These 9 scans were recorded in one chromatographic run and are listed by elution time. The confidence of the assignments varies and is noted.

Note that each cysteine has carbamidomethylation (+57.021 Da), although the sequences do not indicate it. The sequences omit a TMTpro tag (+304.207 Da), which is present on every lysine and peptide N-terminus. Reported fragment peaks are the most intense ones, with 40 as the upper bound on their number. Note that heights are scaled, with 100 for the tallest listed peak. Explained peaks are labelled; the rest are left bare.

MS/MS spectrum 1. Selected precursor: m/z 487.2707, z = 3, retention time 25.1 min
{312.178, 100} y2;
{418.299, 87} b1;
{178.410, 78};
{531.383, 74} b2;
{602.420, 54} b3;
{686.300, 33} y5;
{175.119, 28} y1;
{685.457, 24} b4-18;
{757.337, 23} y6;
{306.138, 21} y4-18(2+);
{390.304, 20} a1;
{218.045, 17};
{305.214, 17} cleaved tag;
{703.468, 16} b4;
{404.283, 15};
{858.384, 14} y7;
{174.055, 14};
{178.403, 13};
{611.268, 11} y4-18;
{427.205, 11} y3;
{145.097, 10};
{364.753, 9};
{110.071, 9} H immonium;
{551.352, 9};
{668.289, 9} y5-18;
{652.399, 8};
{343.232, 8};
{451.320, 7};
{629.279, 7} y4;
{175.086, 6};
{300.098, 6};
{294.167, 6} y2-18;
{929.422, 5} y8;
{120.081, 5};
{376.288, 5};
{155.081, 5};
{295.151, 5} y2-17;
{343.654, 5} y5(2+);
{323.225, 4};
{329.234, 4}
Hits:
  ILATAGW[Oxidation]DHR 90%
Share of listed intensity explained: 72%
Backbone bonds with an ion: 9 of 9
Observed mass: 1458.790 Da
Order taken from the database: none

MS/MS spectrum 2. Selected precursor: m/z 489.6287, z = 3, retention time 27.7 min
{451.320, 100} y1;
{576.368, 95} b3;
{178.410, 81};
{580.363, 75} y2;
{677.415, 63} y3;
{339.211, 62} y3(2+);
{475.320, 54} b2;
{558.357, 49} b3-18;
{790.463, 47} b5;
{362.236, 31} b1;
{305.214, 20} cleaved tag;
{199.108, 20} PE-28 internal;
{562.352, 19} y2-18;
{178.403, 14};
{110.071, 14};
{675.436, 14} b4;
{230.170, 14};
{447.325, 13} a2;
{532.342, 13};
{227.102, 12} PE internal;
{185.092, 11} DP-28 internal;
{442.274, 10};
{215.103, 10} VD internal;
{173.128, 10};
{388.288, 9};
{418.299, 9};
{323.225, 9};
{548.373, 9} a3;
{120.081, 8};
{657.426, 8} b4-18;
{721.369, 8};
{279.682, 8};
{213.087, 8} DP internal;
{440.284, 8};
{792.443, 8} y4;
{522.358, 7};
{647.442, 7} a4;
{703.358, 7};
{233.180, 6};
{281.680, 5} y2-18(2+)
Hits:
  GLTVDPEK 99%
Share of listed intensity explained: 76%
Backbone bonds with an ion: 7 of 7
Observed mass: 1465.864 Da
Order taken from the database: none

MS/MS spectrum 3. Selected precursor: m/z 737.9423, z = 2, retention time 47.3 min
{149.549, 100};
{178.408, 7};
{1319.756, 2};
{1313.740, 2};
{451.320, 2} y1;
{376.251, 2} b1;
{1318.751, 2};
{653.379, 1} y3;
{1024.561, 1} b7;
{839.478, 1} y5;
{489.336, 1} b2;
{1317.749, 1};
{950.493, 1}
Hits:
  ALFSVSDK 90%
Share of listed intensity explained: 7%
Backbone bonds with an ion: 5 of 7
Observed mass: 1473.870 Da
Order taken from the database: S4-V5, S6-D7

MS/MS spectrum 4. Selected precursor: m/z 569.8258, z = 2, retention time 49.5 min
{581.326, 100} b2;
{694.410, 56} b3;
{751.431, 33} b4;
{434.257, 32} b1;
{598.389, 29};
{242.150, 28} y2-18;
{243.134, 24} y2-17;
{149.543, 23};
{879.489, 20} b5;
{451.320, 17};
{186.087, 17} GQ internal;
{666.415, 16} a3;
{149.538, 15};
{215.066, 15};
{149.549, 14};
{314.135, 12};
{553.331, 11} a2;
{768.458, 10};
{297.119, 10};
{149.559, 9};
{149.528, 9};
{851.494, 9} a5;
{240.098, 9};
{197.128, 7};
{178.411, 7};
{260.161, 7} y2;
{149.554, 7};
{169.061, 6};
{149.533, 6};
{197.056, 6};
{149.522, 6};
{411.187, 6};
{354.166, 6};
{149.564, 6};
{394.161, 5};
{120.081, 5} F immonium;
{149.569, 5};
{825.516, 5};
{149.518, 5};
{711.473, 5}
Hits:
  EFIGQQL 50%
  EFLGQQI 50%
Observed mass: 1137.637 Da

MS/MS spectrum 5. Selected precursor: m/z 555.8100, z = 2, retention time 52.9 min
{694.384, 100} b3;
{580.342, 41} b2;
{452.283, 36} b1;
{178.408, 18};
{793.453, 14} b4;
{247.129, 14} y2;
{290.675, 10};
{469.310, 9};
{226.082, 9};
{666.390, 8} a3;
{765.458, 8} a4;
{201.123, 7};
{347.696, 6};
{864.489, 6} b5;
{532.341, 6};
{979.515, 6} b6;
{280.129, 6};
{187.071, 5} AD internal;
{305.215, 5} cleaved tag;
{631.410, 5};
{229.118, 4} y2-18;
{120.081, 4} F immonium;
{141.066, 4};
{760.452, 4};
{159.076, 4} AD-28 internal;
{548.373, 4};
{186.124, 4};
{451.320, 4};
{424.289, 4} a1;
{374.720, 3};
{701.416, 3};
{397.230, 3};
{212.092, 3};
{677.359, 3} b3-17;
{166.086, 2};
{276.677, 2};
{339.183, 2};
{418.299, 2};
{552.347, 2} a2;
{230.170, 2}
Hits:
  FQNVADL 99%
Share of listed intensity explained: 69%
Backbone bonds with an ion: 6 of 6
Observed mass: 1109.605 Da
Order taken from the database: none

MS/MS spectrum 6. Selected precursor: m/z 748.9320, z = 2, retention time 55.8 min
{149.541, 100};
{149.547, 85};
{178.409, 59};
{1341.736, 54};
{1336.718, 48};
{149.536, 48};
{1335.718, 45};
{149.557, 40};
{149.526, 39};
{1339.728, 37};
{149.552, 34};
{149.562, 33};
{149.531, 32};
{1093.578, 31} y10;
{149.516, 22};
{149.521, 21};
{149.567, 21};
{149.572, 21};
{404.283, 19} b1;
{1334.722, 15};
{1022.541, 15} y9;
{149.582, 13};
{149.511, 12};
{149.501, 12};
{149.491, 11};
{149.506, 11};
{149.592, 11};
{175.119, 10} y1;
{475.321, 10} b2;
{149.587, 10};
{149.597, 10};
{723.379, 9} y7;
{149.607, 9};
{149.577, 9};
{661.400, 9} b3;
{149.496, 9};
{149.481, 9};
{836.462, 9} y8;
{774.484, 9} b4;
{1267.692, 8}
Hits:
  VAWLAGGTVYR 85%
Share of listed intensity explained: 12%
Backbone bonds with an ion: 5 of 10
Observed mass: 1495.849 Da
Order taken from the database: A5-Y10

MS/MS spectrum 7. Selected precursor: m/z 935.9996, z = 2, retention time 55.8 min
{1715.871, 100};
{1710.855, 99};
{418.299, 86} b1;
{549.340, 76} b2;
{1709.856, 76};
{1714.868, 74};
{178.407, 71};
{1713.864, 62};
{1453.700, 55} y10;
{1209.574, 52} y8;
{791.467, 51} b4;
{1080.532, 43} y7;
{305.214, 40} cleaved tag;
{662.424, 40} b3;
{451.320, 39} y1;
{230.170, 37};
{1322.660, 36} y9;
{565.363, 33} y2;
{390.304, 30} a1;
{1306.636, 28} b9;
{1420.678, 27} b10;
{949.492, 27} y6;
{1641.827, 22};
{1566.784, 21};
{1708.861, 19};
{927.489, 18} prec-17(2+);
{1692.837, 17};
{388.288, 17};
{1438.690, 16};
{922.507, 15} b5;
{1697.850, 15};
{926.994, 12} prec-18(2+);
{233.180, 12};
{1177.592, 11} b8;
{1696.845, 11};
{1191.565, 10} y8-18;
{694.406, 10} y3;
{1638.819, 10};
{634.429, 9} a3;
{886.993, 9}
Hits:
  LMIEMD[Dehydrated]GTENK 45%
  LMIEMDGT[Dehydrated]ENK 40%
Observed mass: 1869.985 Da

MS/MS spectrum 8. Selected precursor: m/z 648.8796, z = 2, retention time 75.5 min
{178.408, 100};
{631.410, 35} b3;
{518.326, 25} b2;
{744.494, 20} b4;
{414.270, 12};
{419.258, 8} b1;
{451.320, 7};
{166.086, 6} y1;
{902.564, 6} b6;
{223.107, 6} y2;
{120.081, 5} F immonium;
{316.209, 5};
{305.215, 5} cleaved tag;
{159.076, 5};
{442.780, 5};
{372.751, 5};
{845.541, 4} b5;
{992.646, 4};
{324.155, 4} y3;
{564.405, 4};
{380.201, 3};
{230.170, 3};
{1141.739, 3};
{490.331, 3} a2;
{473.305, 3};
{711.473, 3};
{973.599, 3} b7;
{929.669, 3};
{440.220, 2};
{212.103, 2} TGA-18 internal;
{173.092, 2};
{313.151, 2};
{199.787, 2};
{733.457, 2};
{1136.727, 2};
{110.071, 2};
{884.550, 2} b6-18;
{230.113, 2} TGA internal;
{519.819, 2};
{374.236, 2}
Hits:
  NVLLTGATGF 99%
Share of listed intensity explained: 43%
Backbone bonds with an ion: 9 of 9
Observed mass: 1295.745 Da
Order taken from the database: none

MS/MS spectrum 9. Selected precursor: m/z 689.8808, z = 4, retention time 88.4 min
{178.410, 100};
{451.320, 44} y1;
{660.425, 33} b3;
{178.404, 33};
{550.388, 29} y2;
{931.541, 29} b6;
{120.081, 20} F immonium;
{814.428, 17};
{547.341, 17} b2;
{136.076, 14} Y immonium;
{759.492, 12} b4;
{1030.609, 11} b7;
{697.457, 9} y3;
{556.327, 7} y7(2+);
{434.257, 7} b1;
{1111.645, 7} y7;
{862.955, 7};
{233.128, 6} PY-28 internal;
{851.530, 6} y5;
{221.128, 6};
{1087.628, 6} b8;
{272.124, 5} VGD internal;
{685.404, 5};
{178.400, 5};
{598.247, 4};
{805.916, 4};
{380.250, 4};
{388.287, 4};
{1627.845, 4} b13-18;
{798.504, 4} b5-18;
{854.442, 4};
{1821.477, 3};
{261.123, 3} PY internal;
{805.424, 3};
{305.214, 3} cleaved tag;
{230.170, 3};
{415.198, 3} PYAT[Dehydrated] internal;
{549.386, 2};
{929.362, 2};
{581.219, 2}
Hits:
  EILVGDVGQTVDDPYAT[Dehydrated]FVK 65%
  EILVGDVGQTVD[Dehydrated]DPYATFVK 5%
  EILVGDVGQTVDD[Dehydrated]PYATFVK 5%
  EILVGDVGQT[Dehydrated]VDDPYATFVK 5%
Observed mass: 2755.494 Da

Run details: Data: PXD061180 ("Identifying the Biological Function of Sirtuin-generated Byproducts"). The sample was prepared from Homo sapiens. The sample: strain: HCT116; material: cell lysate; extract: soluble fraction after 48-58 °C heat gradient; multiplexed treatments: water control, O-acetyl-ADP-ribose, ADP-ribose, nicotinamide, NAD, AMP (1 mM each). Enzyme: trypsin. The fragmentation method was HCD, and the measurements were made on Orbitrap Fusion Lumos.